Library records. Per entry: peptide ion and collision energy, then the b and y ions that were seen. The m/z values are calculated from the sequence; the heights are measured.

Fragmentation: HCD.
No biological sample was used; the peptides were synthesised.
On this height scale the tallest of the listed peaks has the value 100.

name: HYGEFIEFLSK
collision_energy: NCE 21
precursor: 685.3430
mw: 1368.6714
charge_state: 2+
peakList:
  147.113: 7  # y1
  234.145: 22  # y2
  301.130: 100  # b2
  347.229: 7  # y3
  358.151: 2  # b3
  438.698: 2  # b7^2
  487.194: 10  # b4
  494.297: 15  # y4
  512.232: 6  # b8^2
  568.774: 6  # b9^2
  612.290: 5  # b10^2
  616.814: 10  # y10^2
  623.340: 6  # y5
  634.262: 5  # b5
  736.424: 3  # y6
  747.346: 6  # b6
  876.389: 17  # b7
  883.492: 10  # y7
  1012.535: 5  # y8
  1023.457: 10  # b8
  1069.556: 93  # y9
  1136.541: 18  # b9
  1223.573: 6  # b10
  1232.620: 45  # y10

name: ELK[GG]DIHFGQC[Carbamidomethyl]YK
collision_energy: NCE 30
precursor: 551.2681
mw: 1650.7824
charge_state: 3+
peakList:
  147.113: 23  # y1
  243.134: 5  # b2
  310.176: 17  # y2
  401.681: 9  # y6^2
  470.207: 83  # y3
  485.272: 6  # b3
  499.259: 3  # b7^2
  526.753: 100  # y8^2
  584.266: 47  # y9^2
  591.799: 3  # b9^2
  598.265: 6  # y4
  600.299: 4  # b4
  655.287: 64  # y5
  705.335: 57  # y10^2
  761.877: 15  # y11^2
  802.355: 100  # y6
  939.414: 16  # y7
  1052.498: 7  # y8
  1167.525: 3  # y9

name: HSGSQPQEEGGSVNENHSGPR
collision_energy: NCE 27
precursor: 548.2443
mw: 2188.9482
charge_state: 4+
peakList:
  225.098: 7  # b2
  249.109: 3  # b5^2
  282.120: 2  # b3
  297.635: 7  # b6^2
  329.193: 5  # y3
  361.664: 14  # b7^2
  366.176: 2  # y10^3
  369.152: 5  # b4
  404.190: 2  # y12^3
  416.225: 6  # y4
  426.186: 13  # b8^2
  455.710: 14  # y8^2
  490.707: 5  # b9^2
  497.210: 100  # b5
  505.244: 9  # y9^2
  548.760: 12  # y10^2
  553.284: 2  # y5
  565.256: 47  # y16^3
  577.271: 18  # y11^2
  594.263: 5  # b6
  605.782: 82  # y12^2
  667.327: 6  # y6
  670.303: 43  # y13^2
  722.322: 17  # b7
  734.824: 63  # y14^2
  796.370: 5  # y7
  798.854: 5  # y15^2
  847.380: 5  # y16^2
  851.364: 7  # b8
  910.413: 10  # y8
  911.409: 5  # y17^2

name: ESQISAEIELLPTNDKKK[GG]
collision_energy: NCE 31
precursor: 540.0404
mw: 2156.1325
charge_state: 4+
peakList:
  131.081: 3  # y1^2
  261.156: 5  # y1
  315.510: 2  # y7^3
  345.140: 5  # b3
  373.711: 1  # y5^2
  389.251: 3  # y2
  424.235: 4  # y6^2
  458.225: 4  # b4
  472.762: 100  # y7^2
  517.346: 4  # y3
  529.304: 29  # y8^2
  585.846: 23  # y9^2
  616.294: 4  # b6
  632.373: 2  # y4
  650.367: 30  # y10^2
  706.909: 8  # y11^2
  745.336: 11  # b7
  746.416: 3  # y5
  771.430: 3  # y12^2
  806.949: 2  # y13^2
  847.463: 5  # y6
  858.420: 4  # b8
  944.516: 30  # y7
  987.463: 3  # b9

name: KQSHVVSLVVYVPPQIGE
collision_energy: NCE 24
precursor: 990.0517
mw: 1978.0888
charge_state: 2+
peakList:
  148.060: 1  # y1
  543.277: 3  # y5
  580.320: 2  # b5
  620.856: 1  # b11^2
  640.330: 100  # y6
  670.390: 1  # b12^2
  679.389: 2  # b6
  718.917: 1  # b13^2
  739.398: 7  # y7
  831.472: 4  # b15^2
  879.505: 4  # b8
  888.014: 5  # b16^2
  902.462: 4  # y8
  978.573: 5  # b9
  1001.530: 2  # y9
  1077.641: 6  # b10
  1240.705: 6  # b11
  1339.773: 30  # b12

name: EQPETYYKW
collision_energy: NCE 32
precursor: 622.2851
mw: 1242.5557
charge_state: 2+
peakList:
  205.097: 28  # y1
  258.108: 43  # b2
  333.192: 53  # y2
  445.208: 9  # y6^2
  493.735: 57  # y7^2
  496.255: 29  # y3
  659.319: 17  # y4
  760.366: 33  # y5
  889.409: 16  # y6
  986.462: 100  # y7

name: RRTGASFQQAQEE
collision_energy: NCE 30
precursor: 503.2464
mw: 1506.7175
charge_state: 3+
peakList:
  148.060: 46  # y1
  277.103: 10  # y2
  388.712: 14  # b7^2
  405.162: 2  # y3
  452.741: 42  # b8^2
  516.770: 82  # b9^2
  542.316: 2  # b5
  552.289: 71  # b10^2
  616.318: 100  # b11^2
  680.839: 40  # b12^2